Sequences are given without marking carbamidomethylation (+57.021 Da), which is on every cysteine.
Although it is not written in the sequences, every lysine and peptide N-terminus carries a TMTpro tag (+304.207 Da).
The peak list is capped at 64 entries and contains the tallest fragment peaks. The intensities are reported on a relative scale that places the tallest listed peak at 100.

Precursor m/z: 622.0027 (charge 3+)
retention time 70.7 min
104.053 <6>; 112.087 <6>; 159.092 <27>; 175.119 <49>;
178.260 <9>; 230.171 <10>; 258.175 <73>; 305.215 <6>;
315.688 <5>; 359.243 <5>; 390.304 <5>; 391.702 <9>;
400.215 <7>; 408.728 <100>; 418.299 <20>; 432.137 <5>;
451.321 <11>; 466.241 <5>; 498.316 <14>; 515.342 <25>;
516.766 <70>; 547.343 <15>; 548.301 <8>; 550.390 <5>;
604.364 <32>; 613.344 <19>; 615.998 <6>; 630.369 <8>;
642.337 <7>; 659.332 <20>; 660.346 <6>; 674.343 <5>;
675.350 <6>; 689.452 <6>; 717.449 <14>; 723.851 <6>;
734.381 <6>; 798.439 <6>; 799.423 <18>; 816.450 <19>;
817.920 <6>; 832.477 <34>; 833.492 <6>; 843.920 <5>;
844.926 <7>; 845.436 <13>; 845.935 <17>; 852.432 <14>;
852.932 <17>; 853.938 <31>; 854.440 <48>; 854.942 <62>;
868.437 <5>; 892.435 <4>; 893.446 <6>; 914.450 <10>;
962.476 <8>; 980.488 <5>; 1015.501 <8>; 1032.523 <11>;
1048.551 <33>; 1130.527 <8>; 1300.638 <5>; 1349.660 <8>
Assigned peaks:
175.119  y1 +R
515.342  y4 +ALR
258.175  y4^2
630.369  y5 +D
315.688  y5^2
816.450  y6 +W
408.728  y6^2
466.241  y7^2 +D
1032.523  y8 +T
516.766  y8^2
659.332  y11^2 +GLD
723.851  y12^2 +E
418.299  b1 +L
547.343  b2 +E
604.364  b3 +G
717.449  b4 +L
832.477  b5 +D
1048.551  b7 +TD
1349.660  b9 +WD
845.436  b12^2 +ALR
498.316  y4-NH3
613.344  y5-NH3
798.439  y6-H2O
799.423  y6-NH3
400.215  y6-NH3^2
914.450  y7-NH3
1015.501  y8-NH3
1130.527  y9-NH3
1300.638  y11-NH3
390.304  a1
689.452  a4
615.998  prec-H2O^3
112.087  immonium R-NH3
159.092  immonium W
305.215  cleaved tag
845.935  b12^2+i
Ranked matches: {"LEGLDTDWDALRR": 0.99}
Theoretical neutral mass: 1862.9811 Da | Precursor mass error: +2.8 ppm | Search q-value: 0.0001 | Protein: Spectrin beta chain, erythrocytic (Sptb, P15508) | Location: 1135-1147

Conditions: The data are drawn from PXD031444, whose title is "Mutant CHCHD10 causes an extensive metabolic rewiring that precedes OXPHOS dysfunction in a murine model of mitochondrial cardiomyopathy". Sample source (organism): Mus musculus. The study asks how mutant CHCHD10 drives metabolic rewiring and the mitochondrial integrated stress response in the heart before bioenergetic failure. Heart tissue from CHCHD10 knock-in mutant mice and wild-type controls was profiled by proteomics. Sample conditions: material: heart. Protein cleavage by trypsin. Peptides were fragmented with HCD and the spectra were recorded on Orbitrap Fusion Lumos.